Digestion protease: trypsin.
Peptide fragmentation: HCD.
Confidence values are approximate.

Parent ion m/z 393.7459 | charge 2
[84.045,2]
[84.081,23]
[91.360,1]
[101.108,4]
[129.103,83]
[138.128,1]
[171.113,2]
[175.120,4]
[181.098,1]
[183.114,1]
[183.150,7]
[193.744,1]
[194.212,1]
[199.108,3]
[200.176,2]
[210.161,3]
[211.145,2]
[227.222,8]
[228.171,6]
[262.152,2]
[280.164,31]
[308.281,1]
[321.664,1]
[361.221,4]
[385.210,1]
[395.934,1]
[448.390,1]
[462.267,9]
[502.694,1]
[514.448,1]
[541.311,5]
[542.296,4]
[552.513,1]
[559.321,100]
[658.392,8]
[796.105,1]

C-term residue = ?
The residue is arginine (R).

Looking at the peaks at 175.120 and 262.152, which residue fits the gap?
It works out to 87.032, which fits serine (S) (residue mass 87.032).

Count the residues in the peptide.
7 residues long.

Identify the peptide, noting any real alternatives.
{"KVPTVSR": 0.99}

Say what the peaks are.
ion	m/z
immonium K-NH3	84.08
a(1)	101.11
int PT-CO	171.11
y(1)	175.12
int PT-H2O	181.10
int PT	199.11
a(2)	200.18
b(2)-H2O	210.16
b(2)-NH3	211.15
b(2)	228.17
y(2)	262.15
y(5)++	280.16
y(3)	361.22
int PTVS	385.21
y(4)	462.27
y(5)-H2O	541.31
y(5)-NH3	542.30
y(5)	559.32
y(6)	658.39

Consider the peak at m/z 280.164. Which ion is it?
m/z 280.164, ion y(5)++, the last 5 residues (PTVSR), charge 2+.

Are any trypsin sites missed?
1 missed, following K1.

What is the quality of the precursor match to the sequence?
The computed m/z is 393.7452; the error is therefore +1.7 ppm.